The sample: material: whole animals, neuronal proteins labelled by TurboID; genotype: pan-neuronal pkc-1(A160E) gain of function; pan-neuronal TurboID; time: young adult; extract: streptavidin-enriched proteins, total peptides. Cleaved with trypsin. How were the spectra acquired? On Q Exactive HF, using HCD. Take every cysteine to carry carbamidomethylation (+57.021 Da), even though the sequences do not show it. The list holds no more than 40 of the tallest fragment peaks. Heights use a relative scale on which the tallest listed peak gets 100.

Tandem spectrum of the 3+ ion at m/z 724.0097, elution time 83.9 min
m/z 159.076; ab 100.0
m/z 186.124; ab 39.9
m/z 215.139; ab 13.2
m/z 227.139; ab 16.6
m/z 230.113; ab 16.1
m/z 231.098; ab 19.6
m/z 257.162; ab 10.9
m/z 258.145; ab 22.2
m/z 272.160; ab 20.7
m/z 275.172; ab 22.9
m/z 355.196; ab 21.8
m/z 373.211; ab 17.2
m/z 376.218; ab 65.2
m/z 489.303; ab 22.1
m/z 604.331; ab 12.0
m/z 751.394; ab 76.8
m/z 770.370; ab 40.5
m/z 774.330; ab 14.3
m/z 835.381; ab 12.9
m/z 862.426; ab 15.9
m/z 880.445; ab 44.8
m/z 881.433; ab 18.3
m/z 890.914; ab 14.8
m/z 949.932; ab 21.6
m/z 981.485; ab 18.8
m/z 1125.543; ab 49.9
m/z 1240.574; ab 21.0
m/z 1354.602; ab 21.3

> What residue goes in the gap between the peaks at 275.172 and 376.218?
The residue matching the gap of 101.046 is threonine (T), residue mass 101.048.

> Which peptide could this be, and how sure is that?
SALTEEGKNN[Deamidated]GSTEFDLTQK
Match probability: 95%
Alternatives: none found

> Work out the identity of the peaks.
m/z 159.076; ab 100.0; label b2
m/z 186.124; ab 39.9; label internal GK
m/z 215.139; ab 13.2; label internal LT
m/z 227.139; ab 16.6; label unassigned
m/z 230.113; ab 16.1; label internal TQ
m/z 231.098; ab 19.6; label internal TE
m/z 257.162; ab 10.9; label y2-H2O
m/z 258.145; ab 22.2; label y2-NH3
m/z 272.160; ab 20.7; label b3
m/z 275.172; ab 22.9; label y2
m/z 355.196; ab 21.8; label b4-H2O
m/z 373.211; ab 17.2; label b4
m/z 376.218; ab 65.2; label y3
m/z 489.303; ab 22.1; label y4
m/z 604.331; ab 12.0; label y5
m/z 751.394; ab 76.8; label y6
m/z 770.370; ab 40.5; label y14++
m/z 774.330; ab 14.3; label unassigned
m/z 835.381; ab 12.9; label unassigned
m/z 862.426; ab 15.9; label y7-H2O
m/z 880.445; ab 44.8; label y7
m/z 881.433; ab 18.3; label unassigned
m/z 890.914; ab 14.8; label unassigned
m/z 949.932; ab 21.6; label y17++
m/z 981.485; ab 18.8; label y8
m/z 1125.543; ab 49.9; label y10
m/z 1240.574; ab 21.0; label y11
m/z 1354.602; ab 21.3; label y12